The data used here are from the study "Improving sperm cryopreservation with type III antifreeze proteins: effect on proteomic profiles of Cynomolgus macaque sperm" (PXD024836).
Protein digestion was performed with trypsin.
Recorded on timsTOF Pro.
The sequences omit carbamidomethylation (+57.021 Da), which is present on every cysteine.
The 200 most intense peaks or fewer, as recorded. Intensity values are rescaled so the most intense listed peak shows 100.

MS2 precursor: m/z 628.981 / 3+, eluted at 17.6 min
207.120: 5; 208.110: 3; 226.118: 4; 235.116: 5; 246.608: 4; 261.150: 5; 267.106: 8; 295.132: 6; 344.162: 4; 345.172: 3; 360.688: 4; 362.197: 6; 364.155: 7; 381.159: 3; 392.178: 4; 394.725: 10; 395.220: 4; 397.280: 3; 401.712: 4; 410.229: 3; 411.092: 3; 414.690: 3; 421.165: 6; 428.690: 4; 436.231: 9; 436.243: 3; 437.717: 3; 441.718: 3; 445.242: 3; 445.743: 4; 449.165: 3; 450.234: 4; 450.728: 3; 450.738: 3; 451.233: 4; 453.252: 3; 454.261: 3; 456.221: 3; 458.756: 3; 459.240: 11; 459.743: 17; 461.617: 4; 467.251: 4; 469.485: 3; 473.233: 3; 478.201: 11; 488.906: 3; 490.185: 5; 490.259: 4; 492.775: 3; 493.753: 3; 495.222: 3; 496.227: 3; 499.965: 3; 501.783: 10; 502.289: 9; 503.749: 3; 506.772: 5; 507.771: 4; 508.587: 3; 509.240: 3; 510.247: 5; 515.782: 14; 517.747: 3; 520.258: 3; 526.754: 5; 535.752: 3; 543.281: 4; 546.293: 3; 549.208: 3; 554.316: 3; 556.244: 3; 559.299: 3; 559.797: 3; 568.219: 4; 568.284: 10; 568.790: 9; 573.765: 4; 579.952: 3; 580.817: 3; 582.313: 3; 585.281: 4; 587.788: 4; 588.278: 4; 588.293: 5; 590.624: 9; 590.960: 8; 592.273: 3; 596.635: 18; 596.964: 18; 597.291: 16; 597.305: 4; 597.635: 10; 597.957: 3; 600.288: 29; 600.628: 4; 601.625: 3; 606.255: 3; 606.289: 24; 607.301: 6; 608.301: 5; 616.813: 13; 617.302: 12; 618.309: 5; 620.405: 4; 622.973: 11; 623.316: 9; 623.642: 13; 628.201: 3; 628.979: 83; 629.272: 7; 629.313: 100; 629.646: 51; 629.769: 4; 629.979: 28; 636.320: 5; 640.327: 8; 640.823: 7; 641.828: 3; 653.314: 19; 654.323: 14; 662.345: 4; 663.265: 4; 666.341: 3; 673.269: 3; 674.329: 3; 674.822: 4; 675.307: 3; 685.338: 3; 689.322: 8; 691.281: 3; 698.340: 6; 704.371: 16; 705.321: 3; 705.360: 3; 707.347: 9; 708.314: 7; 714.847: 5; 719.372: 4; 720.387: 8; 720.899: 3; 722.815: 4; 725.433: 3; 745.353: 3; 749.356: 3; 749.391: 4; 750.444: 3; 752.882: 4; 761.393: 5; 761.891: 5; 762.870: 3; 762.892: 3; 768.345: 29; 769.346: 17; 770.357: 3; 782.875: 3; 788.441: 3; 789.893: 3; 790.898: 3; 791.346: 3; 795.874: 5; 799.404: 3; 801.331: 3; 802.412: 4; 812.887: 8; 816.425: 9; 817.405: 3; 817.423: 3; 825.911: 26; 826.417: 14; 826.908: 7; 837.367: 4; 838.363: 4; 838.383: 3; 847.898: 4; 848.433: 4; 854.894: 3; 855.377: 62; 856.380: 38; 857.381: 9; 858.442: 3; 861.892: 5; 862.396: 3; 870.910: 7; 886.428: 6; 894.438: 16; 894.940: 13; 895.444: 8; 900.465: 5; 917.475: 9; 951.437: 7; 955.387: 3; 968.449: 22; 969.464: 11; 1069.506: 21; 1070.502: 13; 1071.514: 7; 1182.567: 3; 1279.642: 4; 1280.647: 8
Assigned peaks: 261.150 is y2 | 362.197 is y3 | 490.259 is y4 | 653.314 is y5 | 768.345 is y6 | 855.377 is y7 | 968.449 is y8 | 1069.506 is y9 | 1182.567 is y10 | 1279.642 is y11 | 640.327 is y11²⁺ | 704.371 is y12²⁺ | 761.393 is y13²⁺ | 825.911 is y14²⁺ | 894.438 is y15²⁺ | 235.116 is b2 | 364.155 is b3 | 478.201 is b4 | 606.289 is b5 | 816.425 is b7 | 917.475 is b8 | 459.240 is b8²⁺ | 515.782 is b9²⁺ | 559.299 is b10²⁺ | 616.813 is b11²⁺ | 698.340 is b12²⁺ | 812.887 is b14²⁺ | 345.172 is y3-NH3 | 473.233 is y4-NH3 | 837.367 is y7-H2O | 951.437 is y8-NH3 | 752.882 is y13-NH3²⁺ | 817.405 is y14-NH3²⁺ | 588.293 is b5-H2O | 295.132 is b5-NH3²⁺ | 685.338 is b6-H2O | 799.404 is b7-NH3 | 450.234 is b8-H2O²⁺ | 450.728 is b8-NH3²⁺ | 506.772 is b9-H2O²⁺ | 207.120 is a2 | 622.973 is parent-H2O³⁺ | 628.979 is parent³⁺ | 267.106 is HE internal | 509.240 is HENK internal | 450.738 is b8-H2O²⁺+i | 559.797 is b10²⁺+i | 629.313 is parent³⁺+i | 629.646 is parent³⁺+2i | 629.979 is parent³⁺+3i | 640.823 is y11²⁺+i | 654.323 is y5+i | 761.891 is y13²⁺+i | 769.346 is y6+i | 770.357 is y6+2i | 817.423 is b7+i | 826.417 is y14²⁺+i | 838.363 is y7-H2O+i | 856.380 is y7+i | 857.381 is y7+2i | 894.940 is y15²⁺+i | 895.444 is y15²⁺+2i | 1070.502 is y9+i | 1071.514 is y9+2i
ID: PHENKPLTLSDYQTNK
Conf.: almost certain, 99%
Calculated monoisotopic mass: 1883.9377 Da | Bond coverage: 14 of 15 | Precursor neutral mass: 1883.921 Da | Termini: one end was not made by the enzyme